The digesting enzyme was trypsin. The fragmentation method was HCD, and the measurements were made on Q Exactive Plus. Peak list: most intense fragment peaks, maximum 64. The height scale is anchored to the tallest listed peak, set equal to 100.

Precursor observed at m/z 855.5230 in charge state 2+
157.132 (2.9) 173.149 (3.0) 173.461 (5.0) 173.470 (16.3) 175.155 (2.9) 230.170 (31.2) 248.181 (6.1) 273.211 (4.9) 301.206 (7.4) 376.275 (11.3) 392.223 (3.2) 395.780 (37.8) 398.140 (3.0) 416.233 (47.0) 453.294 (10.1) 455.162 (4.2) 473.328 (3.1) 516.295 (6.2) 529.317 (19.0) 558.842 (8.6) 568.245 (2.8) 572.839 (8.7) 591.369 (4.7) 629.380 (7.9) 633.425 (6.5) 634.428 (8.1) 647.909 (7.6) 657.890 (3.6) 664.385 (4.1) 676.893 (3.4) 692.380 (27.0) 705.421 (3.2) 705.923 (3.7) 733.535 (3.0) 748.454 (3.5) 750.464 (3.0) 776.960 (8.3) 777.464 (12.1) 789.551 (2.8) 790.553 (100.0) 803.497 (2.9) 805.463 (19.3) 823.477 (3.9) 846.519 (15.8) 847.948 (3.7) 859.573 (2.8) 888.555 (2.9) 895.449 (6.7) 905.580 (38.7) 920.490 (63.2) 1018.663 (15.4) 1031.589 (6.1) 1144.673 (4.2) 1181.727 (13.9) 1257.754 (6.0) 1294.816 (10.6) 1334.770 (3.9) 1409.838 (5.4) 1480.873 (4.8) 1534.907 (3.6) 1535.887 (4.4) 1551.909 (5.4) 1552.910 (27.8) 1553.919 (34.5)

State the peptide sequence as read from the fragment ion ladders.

Precursor (2+) at m/z 855.5230: neutral mass 1709.031 Da.

Stepping through the y ions from the C-terminus, beginning from water plus a proton (19.018):
y1 376.275: +357.257 = K(+229.16)
y2 733.535: +357.260 = K(+229.16)
y3 790.553: +57.018 = G
y4 905.580: +115.027 = a gap consistent with D
y5 1018.663: +113.083 = L/I
y6 1181.727: +163.064 = Y
y7 1294.816: +113.089 = L/I
y8 1409.838: +115.022 = D
From the last y ion up to MH+: 300.20 = A with the terminal +229.16

From a start of one proton (1.007), the b ions read from the N-terminal end:
b1 301.206: +300.199 = A with the terminal +229.16
b2 416.233: +115.027 = D
b3 529.317: +113.084 = L/I
b4 692.380: +163.063 = Y
b5 805.463: +113.083 = L/I
b6 920.490: +115.027 = a gap consistent with D
b8 1334.770: +414.280 = a mass that would fit G + K(+229.16)
Whole peptide (MH+, less water) minus the last b ion: 357.26 = K(+229.16)

Sequence with mass gaps: (+229.16)-ADLYL<115.027>GK(+229.16)K(+229.16). Any L could be I.

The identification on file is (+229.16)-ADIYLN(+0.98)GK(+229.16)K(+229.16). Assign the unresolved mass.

N(+0.98) weighs 115.027, for the gap of 115.027.
Total: 1709.033 Da calculated, 1709.031 Da from the precursor.

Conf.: 0.99
Peak identities:
230.170,cleaved tag
273.211,a1
301.206,b1
376.275,y1
416.233,b2
453.294,y4^2+
529.317,b3
591.369,y6^2+
647.909,y7^2+
664.385,a4
692.380,b4
705.421,y8^2+
705.923,y8^2+ isotope
733.535,y2
777.464,a5
790.553,y3
805.463,b5
846.519,precursor-18^2+
888.555,y4-17
905.580,y4
920.490,b6
1018.663,y5
1181.727,y6
1294.816,y7
1334.770,b8
1409.838,y8